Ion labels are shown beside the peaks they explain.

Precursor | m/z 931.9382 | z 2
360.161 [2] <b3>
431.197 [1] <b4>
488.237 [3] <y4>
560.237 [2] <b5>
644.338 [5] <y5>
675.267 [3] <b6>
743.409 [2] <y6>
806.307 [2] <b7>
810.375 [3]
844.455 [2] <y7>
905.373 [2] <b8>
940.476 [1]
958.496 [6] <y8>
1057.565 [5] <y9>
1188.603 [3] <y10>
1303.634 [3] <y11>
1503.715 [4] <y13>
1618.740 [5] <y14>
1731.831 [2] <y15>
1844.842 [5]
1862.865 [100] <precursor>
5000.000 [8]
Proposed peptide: MLDAEDMVNTVRPDEK, 0.99
Modified residues: none; Chemical formula: C76H127N21O29S2; Monoisotopic mass: 1861.8550 Da; Mass error: +3.7 ppm; Share of listed intensity explained: 90%; Cleavages seen: 12 of 15

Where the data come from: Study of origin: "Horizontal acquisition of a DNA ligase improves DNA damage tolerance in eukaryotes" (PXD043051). Species sampled: Adineta vaga. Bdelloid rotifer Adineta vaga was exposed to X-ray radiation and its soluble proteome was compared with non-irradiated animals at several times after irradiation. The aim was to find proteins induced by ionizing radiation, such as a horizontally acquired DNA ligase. Sample conditions: material: whole animal soluble protein extract. Digestion: trypsin. Analysis was carried out on timsTOF Pro.